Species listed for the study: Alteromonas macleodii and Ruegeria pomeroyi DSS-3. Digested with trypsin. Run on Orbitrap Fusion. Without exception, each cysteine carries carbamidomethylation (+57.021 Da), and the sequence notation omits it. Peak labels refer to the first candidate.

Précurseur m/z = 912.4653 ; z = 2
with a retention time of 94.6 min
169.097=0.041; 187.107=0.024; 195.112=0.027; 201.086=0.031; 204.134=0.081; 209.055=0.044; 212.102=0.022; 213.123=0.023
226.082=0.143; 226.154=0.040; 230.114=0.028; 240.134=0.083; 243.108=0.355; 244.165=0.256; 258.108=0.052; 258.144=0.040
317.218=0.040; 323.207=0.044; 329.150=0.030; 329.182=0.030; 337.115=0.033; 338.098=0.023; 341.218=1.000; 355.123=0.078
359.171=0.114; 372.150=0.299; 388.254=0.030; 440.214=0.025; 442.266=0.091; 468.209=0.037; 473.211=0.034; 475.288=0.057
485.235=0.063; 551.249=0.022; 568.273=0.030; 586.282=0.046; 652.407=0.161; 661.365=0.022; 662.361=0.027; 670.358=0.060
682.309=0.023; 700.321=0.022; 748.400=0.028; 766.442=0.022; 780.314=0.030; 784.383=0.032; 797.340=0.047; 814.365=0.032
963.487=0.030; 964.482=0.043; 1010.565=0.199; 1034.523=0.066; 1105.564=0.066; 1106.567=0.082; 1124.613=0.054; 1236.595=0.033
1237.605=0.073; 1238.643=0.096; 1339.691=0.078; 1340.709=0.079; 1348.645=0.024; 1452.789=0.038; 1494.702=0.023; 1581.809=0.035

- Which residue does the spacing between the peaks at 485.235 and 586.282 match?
  A difference of 101.047 is observed; it matches threonine (T), residue mass 101.048.

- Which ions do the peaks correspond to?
  y2+ +PK = 244.165 | y3+ +P = 341.218 | y4+ +T = 442.266 | y6+ +PL = 652.407 | y7+ +N = 766.442 | y9+ +PF = 1010.565 | y10+ +N = 1124.613 | y11+ +N = 1238.643 | y12+ +T = 1339.691 | y12++ = 670.358 | y13+ +L = 1452.789 | y14+ +E = 1581.809 | b2+ +NQ = 243.108 | b3+ +E = 372.150 | b4+ +L = 485.235 | b5+ +T = 586.282 | b6+ +N = 700.321 | b7+ +N = 814.365 | y2-H2O+ = 226.154 | y3-H2O+ = 323.207 | b2-NH3+ = 226.082 | b3-NH3+ = 355.123 | b4-NH3+ = 468.209 | b5-H2O+ = 568.273 | b6-H2O+ = 682.309 | b7-NH3+ = 797.340 | internal PP = 195.112 | internal NP = 212.102 | internal QE-CO = 230.114 | internal QE = 258.108 | internal NPF = 359.171 | internal NNPF = 473.211

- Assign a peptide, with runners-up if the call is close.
  NQELTNNPFNPLTPPK
Confidence: very strong
Competing matches: nothing close
Probably co-isolated: VSAAEQMAANTSWSALGK, charge 2, m/z 911.44; its peaks: b2+ = 187.107 | y2+ = 204.134 | b3+ = 258.144 | y3+ = 317.218 | b4+ = 329.182 | y4+ = 388.254 | y5+ = 475.288 | y6+ = 661.365 | y7+ = 748.400 | y9+ = 963.487 | y10+ = 1034.523 | y11+ = 1105.564 | y12+ = 1236.595